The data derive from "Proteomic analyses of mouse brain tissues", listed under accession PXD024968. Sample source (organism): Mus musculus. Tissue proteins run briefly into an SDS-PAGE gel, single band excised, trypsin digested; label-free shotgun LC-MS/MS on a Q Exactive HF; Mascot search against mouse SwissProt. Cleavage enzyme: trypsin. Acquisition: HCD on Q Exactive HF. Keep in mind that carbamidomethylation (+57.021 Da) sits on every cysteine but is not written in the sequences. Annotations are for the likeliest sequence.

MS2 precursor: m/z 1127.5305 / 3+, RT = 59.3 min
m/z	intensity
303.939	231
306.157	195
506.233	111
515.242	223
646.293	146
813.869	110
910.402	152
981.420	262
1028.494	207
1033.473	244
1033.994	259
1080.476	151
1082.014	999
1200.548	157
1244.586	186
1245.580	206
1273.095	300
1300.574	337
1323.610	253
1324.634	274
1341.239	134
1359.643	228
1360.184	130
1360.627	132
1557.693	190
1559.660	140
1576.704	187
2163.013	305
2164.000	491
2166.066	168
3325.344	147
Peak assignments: 306.16 y2, 506.23 y4, 910.40 y8, 981.42 y9, 1080.48 y10, 1300.57 y12, 1557.69 y14, 1033.47 y18 2+, 2163.01 y19, 1082.01 y19 2+, 1244.59 y22 2+, 1273.10 y23 2+, 1323.61 y24 2+, 515.24 b5-H2O, 646.29 b6-H2O, 1200.55 b12-H2O, 2164.00 y19 iso1
Leading candidate: TQTTTMATGPEVPPPWKQEGYVASSTEAEMR (fairly high)
Elemental formula: C145H226N38O51S2
Precursor mass error: -0.1 ppm
Share of listed intensity explained: 65%
From protein: Titin (Ttn, A2ASS6)
Location: 329-359
Organism: Mus musculus
Measured neutral mass: 3379.570 Da
Order not shown by the fragments: T1-A7, P10-V12, P14-K17, Q18-E19, G20-Y21, S24-E27, A28-E29, M30-R31